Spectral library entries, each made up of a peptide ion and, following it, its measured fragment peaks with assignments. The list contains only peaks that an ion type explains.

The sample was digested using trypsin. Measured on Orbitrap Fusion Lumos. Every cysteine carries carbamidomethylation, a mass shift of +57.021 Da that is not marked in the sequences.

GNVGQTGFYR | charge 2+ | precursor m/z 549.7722
120.081 11 imm. F
136.076 18 imm. Y
155.045 10 b2-NH3
172.072 56 b2
175.119 16 y1
254.115 4 b3-NH3
271.140 7 b3
285.155 3 int VGQ
287.135 4 int GQT
311.137 6 b4-NH3
338.183 7 y2
542.274 24 y4
643.321 43 y5
771.381 22 y6
810.395 8 y7-H2O
811.377 11 y7-NH3
828.403 100 y7
927.471 15 y8
ID confidence: very strong, 99%